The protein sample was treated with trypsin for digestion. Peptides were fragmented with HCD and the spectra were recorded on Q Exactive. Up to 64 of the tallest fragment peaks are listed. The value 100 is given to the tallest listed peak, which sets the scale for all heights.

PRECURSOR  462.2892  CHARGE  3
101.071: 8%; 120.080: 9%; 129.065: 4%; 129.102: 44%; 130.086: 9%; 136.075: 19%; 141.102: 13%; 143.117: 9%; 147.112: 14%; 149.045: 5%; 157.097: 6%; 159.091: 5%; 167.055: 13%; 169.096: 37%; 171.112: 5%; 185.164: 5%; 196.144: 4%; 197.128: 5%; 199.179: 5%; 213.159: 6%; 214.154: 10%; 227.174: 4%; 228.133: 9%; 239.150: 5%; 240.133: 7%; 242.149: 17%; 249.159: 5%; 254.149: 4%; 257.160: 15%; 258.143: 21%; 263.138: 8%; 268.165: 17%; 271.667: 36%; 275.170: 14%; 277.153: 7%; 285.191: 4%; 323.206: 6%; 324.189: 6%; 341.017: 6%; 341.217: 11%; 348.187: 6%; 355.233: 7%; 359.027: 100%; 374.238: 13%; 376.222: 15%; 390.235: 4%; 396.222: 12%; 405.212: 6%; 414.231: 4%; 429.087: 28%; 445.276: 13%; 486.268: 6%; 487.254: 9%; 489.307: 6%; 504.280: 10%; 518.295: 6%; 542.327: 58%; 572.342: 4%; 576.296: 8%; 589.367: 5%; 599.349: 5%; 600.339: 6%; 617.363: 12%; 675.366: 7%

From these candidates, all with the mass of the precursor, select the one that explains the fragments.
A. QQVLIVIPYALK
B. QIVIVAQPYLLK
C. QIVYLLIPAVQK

Option C: QIVYLLIPAVQK.

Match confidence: 99%
Annotation: 101.07 -> a1, 129.10 -> y1-H2O, 130.09 -> y1-NH3, 136.08 -> imm. Y, 147.11 -> y1, 214.15 -> a2, 242.15 -> b2, 257.16 -> y2-H2O, 258.14 -> y2-NH3, 268.17 -> internal PAV, 271.67 -> y5²⁺, 275.17 -> y2, 323.21 -> b3-H2O, 324.19 -> b3-NH3, 341.22 -> b3, 374.24 -> y3, 376.22 -> internal IVY, 390.24 -> internal YLL, 396.22 -> internal PAVQ, 445.28 -> y4, 486.27 -> b4-H2O, 487.25 -> b4-NH3, 489.31 -> internal IVYL, 504.28 -> b4, 542.33 -> y5, 589.37 -> a5, 599.35 -> b5-H2O, 600.34 -> b5-NH3, 617.36 -> b5